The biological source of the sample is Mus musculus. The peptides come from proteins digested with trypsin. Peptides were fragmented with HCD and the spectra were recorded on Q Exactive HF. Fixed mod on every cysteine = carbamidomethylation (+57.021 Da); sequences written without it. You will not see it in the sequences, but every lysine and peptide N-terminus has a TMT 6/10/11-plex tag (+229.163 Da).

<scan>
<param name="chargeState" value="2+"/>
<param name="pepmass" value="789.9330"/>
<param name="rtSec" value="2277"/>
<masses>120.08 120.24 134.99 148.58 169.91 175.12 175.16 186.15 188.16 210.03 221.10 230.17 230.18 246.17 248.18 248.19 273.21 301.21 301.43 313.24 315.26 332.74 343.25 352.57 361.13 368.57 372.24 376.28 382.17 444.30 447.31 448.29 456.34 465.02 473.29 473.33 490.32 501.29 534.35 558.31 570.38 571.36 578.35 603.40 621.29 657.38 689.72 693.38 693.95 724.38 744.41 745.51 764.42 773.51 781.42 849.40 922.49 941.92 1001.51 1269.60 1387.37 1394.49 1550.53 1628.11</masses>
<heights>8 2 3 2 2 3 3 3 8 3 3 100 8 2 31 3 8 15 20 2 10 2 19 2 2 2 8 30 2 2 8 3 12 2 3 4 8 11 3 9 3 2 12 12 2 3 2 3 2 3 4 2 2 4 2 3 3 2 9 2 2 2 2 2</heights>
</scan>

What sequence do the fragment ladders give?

The precursor, m/z 789.9330 with charge state 2+, has neutral mass 1577.851 Da.

The y ladder begins at 19.018 (water plus a proton) and is read from the C-terminus:
y1 376.28: +357.26 = K(+229.16)
y2 447.31: +71.03 = A
y3 578.35: +131.04 = M
y4 693.38: +115.03 = D
y5 764.42: +71.04 = A
y7 922.49: +158.07 = possibly A + S, or G + T (order not shown)
Intact peptide (MH+) less the final y ion: 656.37 = a gap of unknown composition

Starting from a proton (1.007), the b series reads from the N-terminus:
b1 301.21: +300.20 = A with the terminal +229.16
b2 372.24: +71.03 = A
b3 501.29: +129.05 = E
b4 558.31: +57.02 = G
b5 657.38: +99.07 = V
b6 744.41: +87.03 = S
b ion 1001.51: +257.10 = possibly A + W, or C(+57.02) + P, or E + Q (order not shown)
From the final b ion to the whole peptide (MH+ minus water): 559.34 = a gap of unknown composition

Between the cleavages of b 744.41 and y 764.42, by the precursor mass: 71.04 = A

The spectrum is assigned to AAEGVSAADMAK, calculated mass 1577.849 Da.

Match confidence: near certain
Explained peaks: {"376.28": "y1", "447.31": "y2", "578.35": "y3", "693.38": "y4", "764.42": "y5", "922.49": "y7", "301.21": "b1", "372.24": "b2", "501.29": "b3", "558.31": "b4", "657.38": "b5", "744.41": "b6", "1001.51": "b9", "273.21": "a1", "473.29": "a3", "781.42": "p-NH3 2+", "230.17": "whole tag"}